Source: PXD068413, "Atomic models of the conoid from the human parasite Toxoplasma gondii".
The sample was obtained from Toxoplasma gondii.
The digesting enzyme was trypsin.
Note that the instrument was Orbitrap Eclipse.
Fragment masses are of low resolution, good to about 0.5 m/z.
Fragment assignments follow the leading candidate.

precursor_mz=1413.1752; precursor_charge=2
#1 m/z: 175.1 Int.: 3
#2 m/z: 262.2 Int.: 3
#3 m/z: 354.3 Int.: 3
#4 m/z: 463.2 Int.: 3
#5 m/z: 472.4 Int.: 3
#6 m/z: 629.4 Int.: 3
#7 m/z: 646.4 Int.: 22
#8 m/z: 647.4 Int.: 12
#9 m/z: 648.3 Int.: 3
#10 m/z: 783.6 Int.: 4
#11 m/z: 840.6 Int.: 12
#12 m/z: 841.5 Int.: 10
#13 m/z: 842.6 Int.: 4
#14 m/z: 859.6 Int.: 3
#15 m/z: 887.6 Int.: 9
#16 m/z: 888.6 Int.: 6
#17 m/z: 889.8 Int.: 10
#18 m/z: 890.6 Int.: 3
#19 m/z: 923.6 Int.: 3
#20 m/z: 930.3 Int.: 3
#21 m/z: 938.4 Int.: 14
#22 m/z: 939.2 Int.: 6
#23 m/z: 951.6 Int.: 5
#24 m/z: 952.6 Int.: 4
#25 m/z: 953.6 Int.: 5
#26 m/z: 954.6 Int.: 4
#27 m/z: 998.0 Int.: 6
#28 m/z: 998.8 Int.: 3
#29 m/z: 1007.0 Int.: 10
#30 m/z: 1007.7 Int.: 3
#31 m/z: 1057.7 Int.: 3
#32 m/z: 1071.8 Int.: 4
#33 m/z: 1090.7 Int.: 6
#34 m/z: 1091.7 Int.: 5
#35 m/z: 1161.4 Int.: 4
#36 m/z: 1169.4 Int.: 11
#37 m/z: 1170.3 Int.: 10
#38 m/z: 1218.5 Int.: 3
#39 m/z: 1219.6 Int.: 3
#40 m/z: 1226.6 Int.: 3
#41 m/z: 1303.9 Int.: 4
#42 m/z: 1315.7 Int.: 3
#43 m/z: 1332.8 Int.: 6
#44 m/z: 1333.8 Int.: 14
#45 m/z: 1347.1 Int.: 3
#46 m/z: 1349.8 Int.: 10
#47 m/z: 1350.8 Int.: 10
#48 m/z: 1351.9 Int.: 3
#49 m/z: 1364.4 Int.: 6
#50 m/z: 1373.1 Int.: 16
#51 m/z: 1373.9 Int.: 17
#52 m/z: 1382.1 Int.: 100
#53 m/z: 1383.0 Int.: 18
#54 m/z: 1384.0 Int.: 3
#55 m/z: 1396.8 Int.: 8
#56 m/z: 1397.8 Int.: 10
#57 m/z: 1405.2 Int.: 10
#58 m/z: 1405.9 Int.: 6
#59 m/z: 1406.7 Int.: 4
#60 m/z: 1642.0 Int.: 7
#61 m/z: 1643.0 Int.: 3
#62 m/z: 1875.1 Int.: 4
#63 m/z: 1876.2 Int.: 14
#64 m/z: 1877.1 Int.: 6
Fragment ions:
ion	m/z
y1	175.1
y2	262.2
y6	646.4
y7	783.6
y8	840.6
y9	953.6
y10	1090.7
y11	1218.5
y17^2	889.8
y18^2	938.4
y22^2	1169.4
b9	951.6
y6-NH3	629.4
b5-NH3	472.4
a9	923.6
y6 13C	647.4
b9 13C	952.6
y9 13C	954.6
Proposed sequence: GVAM(+15.99)NPVEHPHGGGNHQHIGHPSTVSR [very likely, 90%]
Mods: oxidation on M4 | Elemental formula: C118H181N43O37S | Monoisotopic mass: 2824.3324 Da | Bond coverage: 11 of 26 | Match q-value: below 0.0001 | From protein: Ribosomal protein RPL8 (RPL8, A0A125YV57) | Position in protein: 201-227 | Species: Toxoplasma gondii